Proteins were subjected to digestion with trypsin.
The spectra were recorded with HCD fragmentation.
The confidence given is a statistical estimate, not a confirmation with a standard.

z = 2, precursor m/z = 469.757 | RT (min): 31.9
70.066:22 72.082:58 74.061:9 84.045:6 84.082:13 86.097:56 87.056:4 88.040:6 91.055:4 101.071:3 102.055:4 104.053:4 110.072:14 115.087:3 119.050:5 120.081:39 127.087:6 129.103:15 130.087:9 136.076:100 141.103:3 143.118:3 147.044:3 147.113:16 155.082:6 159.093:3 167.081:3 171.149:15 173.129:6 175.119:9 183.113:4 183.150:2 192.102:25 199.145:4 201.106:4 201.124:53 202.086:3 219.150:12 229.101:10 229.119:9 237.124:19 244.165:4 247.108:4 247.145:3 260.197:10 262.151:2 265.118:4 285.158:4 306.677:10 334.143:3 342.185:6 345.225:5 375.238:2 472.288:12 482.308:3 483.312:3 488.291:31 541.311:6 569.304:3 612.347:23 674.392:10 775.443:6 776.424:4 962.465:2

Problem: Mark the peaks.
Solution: {"147.113": "y1 +K", "260.197": "y2 +L", "488.291": "y4 +PM", "674.392": "y6 +SV", "775.443": "y7 +T", "265.118": "b2 +YT", "129.103": "y1-H2O", "130.087": "y1-NH3", "247.108": "b2-H2O", "334.143": "b3-H2O", "237.124": "a2", "201.106": "internal PM-CO", "229.101": "internal PM", "342.185": "internal PML", "70.066": "immonium P", "72.082": "immonium V", "74.061": "immonium T", "84.082": "immonium K-NH3", "86.097": "immonium L/I", "104.053": "immonium M", "136.076": "immonium Y"}

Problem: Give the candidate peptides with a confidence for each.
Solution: YTSVPMLK [high, 99%]

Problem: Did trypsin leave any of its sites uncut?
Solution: Zero.

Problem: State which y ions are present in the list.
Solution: y1, y2, y4, y6 and y7.